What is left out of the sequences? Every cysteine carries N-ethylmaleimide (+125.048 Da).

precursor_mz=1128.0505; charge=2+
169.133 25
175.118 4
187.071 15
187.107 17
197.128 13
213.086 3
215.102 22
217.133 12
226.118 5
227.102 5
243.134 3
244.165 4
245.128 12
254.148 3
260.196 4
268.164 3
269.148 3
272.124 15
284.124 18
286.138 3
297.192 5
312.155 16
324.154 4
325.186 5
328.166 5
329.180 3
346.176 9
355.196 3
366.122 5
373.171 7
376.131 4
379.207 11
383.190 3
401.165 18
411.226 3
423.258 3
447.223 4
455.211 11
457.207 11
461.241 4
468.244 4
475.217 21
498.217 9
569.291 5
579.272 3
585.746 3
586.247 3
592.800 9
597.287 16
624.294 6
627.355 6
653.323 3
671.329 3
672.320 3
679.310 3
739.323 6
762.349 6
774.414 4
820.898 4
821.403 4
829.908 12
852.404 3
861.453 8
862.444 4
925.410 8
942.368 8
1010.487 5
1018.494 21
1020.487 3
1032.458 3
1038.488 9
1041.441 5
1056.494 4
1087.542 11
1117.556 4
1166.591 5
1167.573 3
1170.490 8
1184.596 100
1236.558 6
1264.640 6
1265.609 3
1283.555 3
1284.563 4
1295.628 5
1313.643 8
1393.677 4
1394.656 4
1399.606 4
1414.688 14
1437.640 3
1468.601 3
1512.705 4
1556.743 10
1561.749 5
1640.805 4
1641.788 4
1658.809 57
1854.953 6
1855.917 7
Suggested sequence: DVGEPVPFTEPPESFGFYIK
Conf.: 99%
Mods: none
Molecular formula: C108H151N21O32
Theoretical neutral mass: 2254.0834 Da
Share of listed intensity explained: 65%
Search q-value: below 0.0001
Taxon: Rattus norvegicus
Neutral mass: 2254.086 Da
Ion assignments: 169.133: PV-CO internal; 187.071: GE internal; 187.107: a2; 197.128: PV internal; 215.102: b2; 217.133: PF-CO internal; 227.102: EP internal; 245.128: PF internal; 260.196: y2; 272.124: b3; 284.124: GEP internal; 286.138: VGE internal; 324.154: EPP internal; 328.166: PFT-H2O internal; 346.176: PFT internal; 373.171: a4; 383.190: VGEP internal; 401.165: b4; 423.258: y3; 475.217: PFTE internal; 498.217: b5; 569.291: a6; 579.272: b6-H2O; 592.800: y10^2+; 597.287: b6; 627.355: y5; 774.414: y6; 820.898: y14-H2O^2+; 821.403: y14-NH3^2+; 829.908: y14^2+; 861.453: y7; 1087.542: y9; 1166.591: y10-H2O; 1167.573: y10-NH3; 1184.596: y10; 1265.609: b12; 1295.628: y11-H2O; 1313.643: y11; 1394.656: b13; 1414.688: y12; 1561.749: y13; 1640.805: y14-H2O; 1641.788: y14-NH3; 1658.809: y14; 1854.953: y16

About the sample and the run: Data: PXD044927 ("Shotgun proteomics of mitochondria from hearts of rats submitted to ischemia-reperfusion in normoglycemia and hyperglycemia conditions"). Species: Rattus norvegicus. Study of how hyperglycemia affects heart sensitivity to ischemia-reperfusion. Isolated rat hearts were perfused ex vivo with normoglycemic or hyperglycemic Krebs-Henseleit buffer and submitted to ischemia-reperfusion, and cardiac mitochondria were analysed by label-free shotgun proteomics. Sample conditions: material: cardiac mitochondria; treatment: ex vivo ischemia-reperfusion; medium: hyperglycemic Krebs-Henseleit buffer. Protein cleavage by trypsin. Instrument: Q Exactive HF.